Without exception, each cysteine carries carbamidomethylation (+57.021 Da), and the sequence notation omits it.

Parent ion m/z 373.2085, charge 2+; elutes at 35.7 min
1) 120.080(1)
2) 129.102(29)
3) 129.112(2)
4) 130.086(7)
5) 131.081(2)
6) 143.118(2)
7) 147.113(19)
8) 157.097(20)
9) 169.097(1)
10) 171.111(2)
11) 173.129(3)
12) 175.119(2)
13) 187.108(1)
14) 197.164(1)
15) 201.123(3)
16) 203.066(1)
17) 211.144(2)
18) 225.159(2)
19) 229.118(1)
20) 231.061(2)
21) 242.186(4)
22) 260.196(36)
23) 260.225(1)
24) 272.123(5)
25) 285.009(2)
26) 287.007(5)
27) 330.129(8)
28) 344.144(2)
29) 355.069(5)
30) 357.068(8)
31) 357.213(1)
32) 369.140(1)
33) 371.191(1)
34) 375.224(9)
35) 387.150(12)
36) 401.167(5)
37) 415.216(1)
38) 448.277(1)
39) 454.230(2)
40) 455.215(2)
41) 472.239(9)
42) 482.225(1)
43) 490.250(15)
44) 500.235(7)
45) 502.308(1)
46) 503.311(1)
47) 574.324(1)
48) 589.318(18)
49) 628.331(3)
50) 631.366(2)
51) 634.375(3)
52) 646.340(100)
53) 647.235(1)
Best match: VGVDDLK - high, 99%
Modified residues: none | Chemical formula: C32H56N8O12 | Monoisotopic mass: 744.4018 Da | Precursor mass error: +0.9 ppm | Intensity explained: 81% | Species: Marchantia polymorpha | Precursor neutral mass: 744.402 Da | Order not fixed by the main ion series: none
Explained peaks:
ion	m/z
a2	129.10
y1-NH3	130.09
y1	147.11
b2	157.10
int DL-CO	201.12
int DD-CO	203.07
int DL	229.12
int DD	231.06
y2-H2O	242.19
y2	260.20
int GVD	272.12
int VDD	330.13
int DDL	344.14
y3-H2O	357.21
b4	371.19
y3	375.22
int GVDD	387.15
y4-H2O	472.24
y4	490.25
y5	589.32
y6-H2O	628.33
y6	646.34

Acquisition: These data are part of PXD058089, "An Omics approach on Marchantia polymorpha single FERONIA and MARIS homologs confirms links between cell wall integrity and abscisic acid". The biological source of the sample is Marchantia polymorpha. Conditions of this sample: run type: fraction series; material: thallus with rhizoids; pooled conditions: Tak-1, Tak-2, Mpfer-1, Mpmri-1; extract: strong cation exchange fractionation; fraction: SCX fraction 5. Peptides were generated by digestion with trypsin. Run on Q Exactive Plus, fragmented with HCD.